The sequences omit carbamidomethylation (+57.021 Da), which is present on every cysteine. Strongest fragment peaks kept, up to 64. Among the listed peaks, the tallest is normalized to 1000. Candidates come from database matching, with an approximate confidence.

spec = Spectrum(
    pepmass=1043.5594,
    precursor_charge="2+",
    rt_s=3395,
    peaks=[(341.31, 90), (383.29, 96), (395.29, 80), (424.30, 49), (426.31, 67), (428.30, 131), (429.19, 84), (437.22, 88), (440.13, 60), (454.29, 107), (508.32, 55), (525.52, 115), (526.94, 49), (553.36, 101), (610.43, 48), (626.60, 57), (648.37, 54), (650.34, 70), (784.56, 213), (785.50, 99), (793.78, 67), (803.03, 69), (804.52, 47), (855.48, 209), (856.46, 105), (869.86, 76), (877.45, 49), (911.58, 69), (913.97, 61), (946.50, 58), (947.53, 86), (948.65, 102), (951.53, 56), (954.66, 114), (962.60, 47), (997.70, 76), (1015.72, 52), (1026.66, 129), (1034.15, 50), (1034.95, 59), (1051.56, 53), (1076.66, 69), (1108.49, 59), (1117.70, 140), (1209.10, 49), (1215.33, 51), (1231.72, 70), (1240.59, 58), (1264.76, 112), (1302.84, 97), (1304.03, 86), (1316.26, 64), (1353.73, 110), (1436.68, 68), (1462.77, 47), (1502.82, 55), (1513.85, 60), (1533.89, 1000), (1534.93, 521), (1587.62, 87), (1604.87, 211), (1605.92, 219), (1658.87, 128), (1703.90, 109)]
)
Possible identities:
- LGVLVAPGDFYVAGTSQHVR | 0.99
Mass error: +1.7 ppm; Order not fixed by the main ion series: L1-L4, G8-D9, G14-T15, S16-R20
Annotated peaks: y5 626.60, y7 784.56, y8 855.48, y9 954.66, y10 1117.70, y11 1264.76, y13 1436.68, y14 1533.89, y15 1604.87, y15²⁺ 803.03, y16 1703.90, b4 383.29, b6 553.36, b12 1231.72, b13 1302.84, b9-H2O 804.52, b10-H2O 951.53, b17-NH3 1658.87, a6 525.52, y7+i 785.50, y8+i 856.46, b13+i 1304.03, y14+i 1534.93, y15+i 1605.92

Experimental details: This sample is of Cutibacterium granulosum DSM 20700 origin. Proteins were subjected to digestion with trypsin. Mass spectrometer Orbitrap Fusion Lumos, fragmentation CID. Expect fragment mass errors of up to 0.5 m/z.